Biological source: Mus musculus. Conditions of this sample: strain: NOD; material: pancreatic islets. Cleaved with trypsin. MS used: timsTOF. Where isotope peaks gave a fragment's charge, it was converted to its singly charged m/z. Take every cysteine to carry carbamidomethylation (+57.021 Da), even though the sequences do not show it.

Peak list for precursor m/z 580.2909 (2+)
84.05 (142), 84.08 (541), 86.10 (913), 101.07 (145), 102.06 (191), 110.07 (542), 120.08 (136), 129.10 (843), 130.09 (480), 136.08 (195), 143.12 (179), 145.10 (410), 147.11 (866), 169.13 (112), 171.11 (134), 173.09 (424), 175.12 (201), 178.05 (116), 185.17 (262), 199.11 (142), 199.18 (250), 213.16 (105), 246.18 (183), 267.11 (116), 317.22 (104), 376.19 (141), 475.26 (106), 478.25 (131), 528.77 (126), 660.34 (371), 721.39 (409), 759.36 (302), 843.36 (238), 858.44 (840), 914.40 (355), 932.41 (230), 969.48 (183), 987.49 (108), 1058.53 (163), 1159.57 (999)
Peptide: TAEHFQEAVK
Confidence: very high
Mods: none | Explained intensity: 70% | Species: Mus musculus
Peak assignments: imm. E-H2O (84.05), imm. K-NH3 (84.08), imm. Q (101.07), imm. E (102.06), imm. H (110.07), imm. F (120.08), y1-H2O+ (129.10), y1-NH3+ (130.09), int. AV-CO (143.12), a2+ (145.10), y1+ (147.11), int. AV (171.11), b2+ (173.09), y2+ (246.18), int. EH (267.11), y3+ (317.22), y6+ (721.39), b7+ (843.36), y7+ (858.44), b8+ (914.40), y8-H2O+ (969.48), y8+ (987.49), y9+ (1058.53), p+ (1159.57)